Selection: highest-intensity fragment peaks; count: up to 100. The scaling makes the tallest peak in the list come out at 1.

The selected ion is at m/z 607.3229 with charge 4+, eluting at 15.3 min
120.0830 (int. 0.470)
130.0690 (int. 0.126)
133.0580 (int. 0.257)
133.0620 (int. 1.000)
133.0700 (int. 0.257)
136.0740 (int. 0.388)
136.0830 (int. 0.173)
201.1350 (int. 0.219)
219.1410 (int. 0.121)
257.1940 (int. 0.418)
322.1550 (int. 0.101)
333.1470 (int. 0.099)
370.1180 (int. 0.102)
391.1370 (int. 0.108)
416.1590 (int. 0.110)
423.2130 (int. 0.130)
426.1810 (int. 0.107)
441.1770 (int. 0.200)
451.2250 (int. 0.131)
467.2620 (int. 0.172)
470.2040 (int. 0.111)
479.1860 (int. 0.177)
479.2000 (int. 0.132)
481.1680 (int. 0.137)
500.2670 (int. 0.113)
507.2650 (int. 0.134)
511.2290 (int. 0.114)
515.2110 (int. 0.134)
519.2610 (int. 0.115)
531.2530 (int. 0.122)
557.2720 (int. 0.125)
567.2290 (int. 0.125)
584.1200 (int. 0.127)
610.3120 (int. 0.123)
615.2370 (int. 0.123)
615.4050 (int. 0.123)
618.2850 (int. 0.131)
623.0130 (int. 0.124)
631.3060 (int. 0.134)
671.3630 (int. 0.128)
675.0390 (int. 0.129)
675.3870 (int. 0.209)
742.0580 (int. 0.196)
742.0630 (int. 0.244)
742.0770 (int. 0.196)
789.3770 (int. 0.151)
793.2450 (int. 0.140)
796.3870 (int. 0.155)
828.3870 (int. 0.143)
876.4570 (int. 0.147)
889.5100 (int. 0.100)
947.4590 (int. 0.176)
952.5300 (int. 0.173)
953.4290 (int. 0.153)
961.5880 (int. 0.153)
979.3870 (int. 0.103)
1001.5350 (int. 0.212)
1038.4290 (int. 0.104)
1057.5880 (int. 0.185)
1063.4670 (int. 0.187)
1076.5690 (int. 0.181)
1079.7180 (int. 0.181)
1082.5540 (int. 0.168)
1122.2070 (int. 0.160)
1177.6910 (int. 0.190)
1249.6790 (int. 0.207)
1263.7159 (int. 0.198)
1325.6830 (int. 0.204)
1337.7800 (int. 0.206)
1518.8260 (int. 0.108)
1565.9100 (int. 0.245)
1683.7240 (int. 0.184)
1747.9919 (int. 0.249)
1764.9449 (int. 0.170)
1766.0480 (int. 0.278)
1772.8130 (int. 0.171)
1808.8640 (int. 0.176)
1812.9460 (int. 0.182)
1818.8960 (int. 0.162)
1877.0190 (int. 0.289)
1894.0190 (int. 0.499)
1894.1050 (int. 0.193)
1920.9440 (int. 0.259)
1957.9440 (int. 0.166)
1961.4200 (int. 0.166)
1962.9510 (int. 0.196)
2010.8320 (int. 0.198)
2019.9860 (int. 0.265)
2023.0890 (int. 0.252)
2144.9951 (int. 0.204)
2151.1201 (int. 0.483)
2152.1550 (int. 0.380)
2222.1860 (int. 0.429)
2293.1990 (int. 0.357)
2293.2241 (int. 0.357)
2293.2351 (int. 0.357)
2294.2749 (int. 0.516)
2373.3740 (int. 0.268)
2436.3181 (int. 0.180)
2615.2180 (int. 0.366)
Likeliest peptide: KKAVIQHFQEKVESLEQEAAN (prob. 0.90)
Calculated monoisotopic mass: 2425.2601 Da
Share of listed intensity explained: 23%
Cleavages seen: 7 of 20
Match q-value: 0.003
From protein: Amyloid-beta precursor protein (APP, P05067)
Protein positions: 428-448
Observed mass: 2425.262 Da
Order not fixed by the main ion series: A3-K11, V12-E13, S14-L15, E16-Q17
Peak annotations: {"imm. F": 120.0830, "y1": 133.0620, "b2": 257.1940, "y5-NH3": 515.2110, "b17+++": 675.0390, "b18++": 1076.5690, "b11": 1337.7800, "b13": 1565.9100, "b15-H2O": 1747.9919, "b15": 1766.0480, "b16-H2O": 1877.0190, "b17": 2023.0890, "b18": 2152.1550, "b20": 2294.2749}

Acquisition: The sample material stems from Homo sapiens. Experimental condition: run type: fraction series; strain: IHW09093; material: HLA-homozygous B lymphoblastoid cells; medium: RPMI with 15% fetal bovine serum and sodium pyruvate; extract: HLA-DQ-bound peptides (SPVL3 antibody affinity eluate); fraction: RP-HPLC fraction 22. Digestion protocol: none (no protease). Acquisition was done on TripleTOF 5600.